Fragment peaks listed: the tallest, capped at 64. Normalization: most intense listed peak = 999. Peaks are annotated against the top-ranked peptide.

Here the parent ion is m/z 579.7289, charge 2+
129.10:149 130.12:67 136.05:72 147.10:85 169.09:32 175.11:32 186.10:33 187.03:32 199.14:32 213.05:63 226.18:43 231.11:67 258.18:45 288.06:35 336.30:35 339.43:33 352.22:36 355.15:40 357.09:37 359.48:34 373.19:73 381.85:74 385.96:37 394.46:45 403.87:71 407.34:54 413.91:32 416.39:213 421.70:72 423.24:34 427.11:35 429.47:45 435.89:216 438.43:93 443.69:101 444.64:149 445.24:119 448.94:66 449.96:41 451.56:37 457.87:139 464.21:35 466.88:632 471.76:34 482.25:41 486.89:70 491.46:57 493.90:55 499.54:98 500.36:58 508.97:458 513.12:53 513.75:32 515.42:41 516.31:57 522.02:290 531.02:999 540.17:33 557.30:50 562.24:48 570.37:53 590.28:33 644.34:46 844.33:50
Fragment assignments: 129.10 [y(1)-H2O], 147.10 [y(1)], 226.18 [b(2)-H2O], 355.15 [b(3)-H2O], 373.19 [b(3)], 427.11 [b(4)-NH3], 466.88 [y(9)-H3PO4²⁺], 513.12 [y(4)-H2O], 644.34 [y(5)]
Interpretation: QDEAALGC(cam)S(ph)K
Assignment confidence: very high
Modified residues: carbamidomethylation on C8 and phosphorylation on S9 | Chemical formula: C42H72N13O21PS | Error: +0.7 ppm | Explained intensity: 19% | Protein: Ectopic P granules protein 5 homolog (Epg5, Q80TA9) | Protein's organism: Mus musculus | Neutral mass: 1157.443 Da | Residues whose order the peaks leave open: Q1-E3, L6-S9

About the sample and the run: Taxon: Mus musculus. The instrument was Orbitrap Fusion Lumos. Fragment masses are of low resolution, good to about 0.5 m/z.